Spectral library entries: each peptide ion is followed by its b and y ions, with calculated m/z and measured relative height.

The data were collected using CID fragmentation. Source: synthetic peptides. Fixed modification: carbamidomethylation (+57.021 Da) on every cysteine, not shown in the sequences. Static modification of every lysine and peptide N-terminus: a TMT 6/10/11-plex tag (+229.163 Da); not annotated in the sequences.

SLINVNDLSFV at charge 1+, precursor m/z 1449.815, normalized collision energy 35
mz 430.286 abund 6 b2
mz 543.370 abund 13 b3
mz 657.413 abund 26 b4
mz 756.482 abund 27 b5
mz 793.409 abund 1 y7
mz 870.525 abund 12 b6
mz 985.552 abund 100 b7
mz 1020.536 abund 2 y9
mz 1098.636 abund 57 b8
mz 1185.668 abund 59 b9
mz 1332.736 abund 43 b10

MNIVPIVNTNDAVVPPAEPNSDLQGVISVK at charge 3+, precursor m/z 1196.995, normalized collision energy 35
mz 376.276 abund 4 y1
mz 475.254 abund 2 b2
mz 562.376 abund 2 y3
mz 588.338 abund 2 b3
mz 675.460 abund 1 y4
mz 687.406 abund 6 b4
mz 807.949 abund 2 y13++
mz 831.550 abund 2 y6
mz 897.543 abund 2 b6
mz 940.520 abund 100 y16++
mz 990.054 abund 7 y17++
mz 996.611 abund 3 b7
mz 1039.588 abund 2 y18++
mz 1132.620 abund 3 y20++
mz 1485.847 abund 3 y12
mz 1610.877 abund 2 b13
mz 1709.946 abund 20 b14
mz 1880.033 abund 5 y16

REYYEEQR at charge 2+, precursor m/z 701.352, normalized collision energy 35
mz 303.178 abund 83 y2
mz 386.271 abund 19 b1
mz 421.224 abund 12 b4++
mz 432.220 abund 47 y3
mz 485.745 abund 21 b5++
mz 515.314 abund 17 b2
mz 550.267 abund 55 b6++
mz 561.263 abund 9 y4
mz 614.296 abund 59 b7++
mz 678.377 abund 45 b3
mz 724.326 abund 9 y5
mz 841.441 abund 9 b4
mz 887.389 abund 33 y6
mz 970.483 abund 67 b5
mz 1016.432 abund 33 y7
mz 1099.526 abund 100 b6
mz 1227.584 abund 41 b7

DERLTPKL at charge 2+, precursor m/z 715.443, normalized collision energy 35
mz 345.197 abund 3 b1
mz 474.240 abund 2 b2
mz 478.826 abund 10 y6++
mz 543.348 abund 100 y7++
mz 586.413 abund 7 y3
mz 630.341 abund 2 b3
mz 649.895 abund 7 b7++
mz 687.460 abund 2 y4
mz 800.544 abund 4 y5
mz 844.473 abund 2 b5
mz 956.645 abund 2 y6
mz 1085.688 abund 3 y7

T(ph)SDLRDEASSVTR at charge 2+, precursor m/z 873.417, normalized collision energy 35
mz 276.167 abund 2 y2
mz 375.235 abund 3 y3
mz 411.184 abund 11 b1
mz 462.267 abund 9 y4
mz 498.216 abund 3 b2
mz 510.757 abund 1 y9++
mz 549.299 abund 6 y5
mz 567.299 abund 49 y10++
mz 599.271 abund 2 b8++
mz 613.243 abund 52 b3
mz 620.336 abund 40 y6
mz 624.813 abund 2 y11++
mz 642.787 abund 3 b9++
mz 668.329 abund 19 y12++
mz 686.303 abund 4 b10++
mz 726.327 abund 6 b4
mz 735.837 abund 2 b11++
mz 749.379 abund 97 y7
mz 786.361 abund 6 b12++
mz 864.406 abund 36 y8
mz 882.428 abund 3 b5
mz 997.455 abund 35 b6
mz 1020.507 abund 5 y9
mz 1126.498 abund 9 b7
mz 1133.591 abund 100 y10
mz 1197.535 abund 3 b8
mz 1248.618 abund 9 y11
mz 1284.567 abund 1 b9
mz 1335.650 abund 23 y12
mz 1371.599 abund 3 b10
mz 1470.667 abund 2 b11
mz 1571.715 abund 4 b12

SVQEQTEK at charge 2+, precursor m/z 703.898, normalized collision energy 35
mz 317.202 abund 52 b1
mz 376.276 abund 88 y1
mz 416.271 abund 59 b2
mz 432.237 abund 2 y5++
mz 505.318 abund 39 y2
mz 544.329 abund 66 b3
mz 545.801 abund 11 y7++
mz 606.366 abund 64 y3
mz 673.372 abund 100 b4
mz 734.425 abund 66 y4
mz 801.430 abund 56 b5
mz 863.467 abund 59 y5
mz 902.478 abund 30 b6
mz 991.526 abund 88 y6
mz 1031.521 abund 91 b7
mz 1090.594 abund 62 y7

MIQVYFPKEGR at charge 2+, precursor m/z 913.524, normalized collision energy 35
mz 361.183 abund 43 y3
mz 474.295 abund 39 b2
mz 481.785 abund 2 y6++
mz 563.316 abund 2 y7++
mz 602.353 abund 96 b3
mz 612.851 abund 4 y8++
mz 676.880 abund 5 y9++
mz 701.422 abund 62 b4
mz 718.441 abund 4 y4
mz 733.436 abund 25 b8++
mz 797.957 abund 10 b9++
mz 815.494 abund 81 y5
mz 826.468 abund 19 b10++
mz 864.485 abund 61 b5
mz 962.562 abund 56 y6
mz 1011.553 abund 49 b6
mz 1108.606 abund 8 b7
mz 1125.625 abund 100 y7
mz 1224.694 abund 51 y8
mz 1352.752 abund 53 y9
mz 1465.836 abund 41 y10
mz 1594.907 abund 18 b9
mz 1651.928 abund 8 b10

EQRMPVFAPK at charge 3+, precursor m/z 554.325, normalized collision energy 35
mz 188.642 abund 2 y1++
mz 237.168 abund 14 y2++
mz 272.686 abund 2 y3++
mz 322.190 abund 39 b3++
mz 346.221 abund 2 y4++
mz 359.213 abund 21 b1
mz 376.276 abund 35 y1
mz 387.710 abund 12 b4++
mz 395.755 abund 2 y5++
mz 436.237 abund 6 b5++
mz 444.281 abund 4 y6++
mz 473.328 abund 100 y2
mz 485.771 abund 26 b6++
mz 487.271 abund 16 b2
mz 509.801 abund 13 y7++
mz 544.366 abund 29 y3
mz 559.305 abund 18 b7++
mz 587.852 abund 9 y8++
mz 594.823 abund 41 b8++
mz 643.372 abund 20 b3
mz 651.881 abund 65 y9++
mz 691.434 abund 31 y4
mz 774.413 abund 4 b4
mz 790.502 abund 4 y5
mz 887.555 abund 17 y6
mz 970.534 abund 4 b6
mz 1018.596 abund 5 y7
mz 1117.603 abund 3 b7
mz 1188.640 abund 9 b8

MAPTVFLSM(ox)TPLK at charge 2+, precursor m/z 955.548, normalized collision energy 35
mz 361.211 abund 20 b1
mz 376.276 abund 37 y1
mz 432.248 abund 33 b2
mz 489.360 abund 3 y2
mz 586.413 abund 100 y3
mz 630.348 abund 7 b4
mz 640.878 abund 3 y9++
mz 687.460 abund 27 y4
mz 729.417 abund 20 b5
mz 739.928 abund 17 y11++
mz 834.496 abund 3 y5
mz 876.485 abund 23 b6
mz 921.528 abund 17 y6
mz 989.569 abund 13 b7
mz 1034.612 abund 10 y7
mz 1076.601 abund 13 b8
mz 1181.680 abund 13 y8
mz 1223.637 abund 7 b9
mz 1280.749 abund 7 y9
mz 1324.684 abund 27 b10
mz 1478.849 abund 23 y11
mz 1534.821 abund 10 b12
mz 1549.886 abund 7 y12